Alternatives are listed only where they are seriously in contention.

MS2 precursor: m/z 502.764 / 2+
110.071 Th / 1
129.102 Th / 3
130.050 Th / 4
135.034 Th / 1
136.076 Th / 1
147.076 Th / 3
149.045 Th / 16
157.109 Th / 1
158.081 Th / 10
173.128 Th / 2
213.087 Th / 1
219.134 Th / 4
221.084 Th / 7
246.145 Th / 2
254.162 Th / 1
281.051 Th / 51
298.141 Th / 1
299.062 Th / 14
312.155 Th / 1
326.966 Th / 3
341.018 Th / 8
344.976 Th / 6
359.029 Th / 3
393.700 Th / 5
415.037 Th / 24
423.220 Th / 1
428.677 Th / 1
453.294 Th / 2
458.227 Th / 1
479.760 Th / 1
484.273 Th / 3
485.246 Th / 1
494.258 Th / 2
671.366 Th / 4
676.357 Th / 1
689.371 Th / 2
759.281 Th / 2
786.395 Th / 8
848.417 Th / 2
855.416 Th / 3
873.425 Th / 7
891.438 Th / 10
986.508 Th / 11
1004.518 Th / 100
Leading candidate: RPAKSMDSL
Match confidence: probable, 90%
Modifications: none
Fragment annotation:
219.134  y2+
848.417  y8+
254.162  b2+
453.294  b4+
671.366  b6+
786.395  b7+
393.700  b7++
873.425  b8+
855.416  b8-H2O+
1004.518  p+

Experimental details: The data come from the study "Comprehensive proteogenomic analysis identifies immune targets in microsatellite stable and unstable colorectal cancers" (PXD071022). Species sampled: Homo sapiens. The sample: material: primary tumor tissue (colon); clinical group: mucinous adenocarcinoma; extract: HLA class I peptides (W6/32 immunoprecipitation). Proteolytic digestion was not part of the sample preparation. The instrument used was Orbitrap Ascend.